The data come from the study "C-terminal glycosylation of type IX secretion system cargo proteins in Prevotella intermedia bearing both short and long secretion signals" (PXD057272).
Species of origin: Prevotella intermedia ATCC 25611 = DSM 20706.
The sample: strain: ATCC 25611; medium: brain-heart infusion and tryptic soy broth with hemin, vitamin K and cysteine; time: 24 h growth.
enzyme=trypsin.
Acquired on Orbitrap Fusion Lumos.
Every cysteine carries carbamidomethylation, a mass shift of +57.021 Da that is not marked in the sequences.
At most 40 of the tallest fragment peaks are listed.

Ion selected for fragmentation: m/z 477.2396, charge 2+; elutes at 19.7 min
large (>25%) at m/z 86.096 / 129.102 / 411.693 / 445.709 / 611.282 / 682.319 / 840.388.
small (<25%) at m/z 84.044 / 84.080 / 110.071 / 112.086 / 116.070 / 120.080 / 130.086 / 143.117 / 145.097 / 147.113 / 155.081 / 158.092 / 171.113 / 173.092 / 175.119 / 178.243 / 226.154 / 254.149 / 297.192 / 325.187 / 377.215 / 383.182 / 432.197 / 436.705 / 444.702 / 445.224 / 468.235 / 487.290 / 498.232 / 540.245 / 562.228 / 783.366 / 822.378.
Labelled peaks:
imm L/I 86.096
imm R-NH3 112.086
a2 143.117
int. TA-CO 145.097
int. TA-H2O 155.081
y1-NH3 158.092
b2 171.113
int. TA 173.092
y1 175.119
b3-H2O 254.149
b4-H2O 325.187
y3 377.215
y7-H2O(2+) 383.182
y8-H2O(2+) 411.693
prec-H2O(2+) 468.235
y4 540.245
y5 611.282
y6 682.319
y7 783.366
y8-H2O 822.378
y8 840.388
Best match: LGTAAM(+31.99)TTR [90%]
Modified residues: dioxidation on M6 | Calculated monoisotopic mass: 952.4648 Da | Precursor error: -0.1 ppm | Taxon: Prevotella intermedia | Measured neutral mass: 952.465 Da | Order taken from the database: none